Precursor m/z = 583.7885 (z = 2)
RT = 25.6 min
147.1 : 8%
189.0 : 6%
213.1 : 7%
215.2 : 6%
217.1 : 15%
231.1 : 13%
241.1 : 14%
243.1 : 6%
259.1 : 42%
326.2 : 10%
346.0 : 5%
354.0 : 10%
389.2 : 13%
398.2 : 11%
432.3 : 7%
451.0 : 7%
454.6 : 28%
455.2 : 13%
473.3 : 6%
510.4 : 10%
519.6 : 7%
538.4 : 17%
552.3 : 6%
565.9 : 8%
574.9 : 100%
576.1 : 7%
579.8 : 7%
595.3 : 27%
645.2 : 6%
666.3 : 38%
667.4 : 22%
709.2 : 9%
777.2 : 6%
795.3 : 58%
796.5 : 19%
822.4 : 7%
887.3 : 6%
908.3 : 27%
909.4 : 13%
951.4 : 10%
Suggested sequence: EEIEAYREK
Probability: 99%
Modified residues: none; Molecular formula: C50H79N13O19; Calculated monoisotopic mass: 1165.5615 Da; Precursor error: +0.8 ppm; Explained intensity: 73%; Backbone bonds with an ion: 6 of 8; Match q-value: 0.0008; Taxon: Filifactor alocis
Annotation:
- 574.9: parent-H2O^2+
- 795.3: y6
- 259.1: b2
- 666.3: y5
- 454.6: y7^2+
- 908.3: y7
- 595.3: y4
- 667.4: y5 isotope
- 796.5: y6 isotope
- 241.1: b2-H2O
- 389.2: y6-H2O^2+
- 231.1: a2
- 909.4: y7 isotope
- 398.2: y6^2+
- 510.4: y8-H2O^2+
- 354.0: b3-H2O
- 147.1: y1
- 432.3: y3
- 777.2: y6-H2O

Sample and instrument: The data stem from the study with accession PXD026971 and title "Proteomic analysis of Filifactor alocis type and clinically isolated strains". Species sampled: Filifactor alocis. The sample was digested using trypsin. Setup: Orbitrap Fusion, HCD. Fragment masses are of low resolution, good to about 0.5 m/z.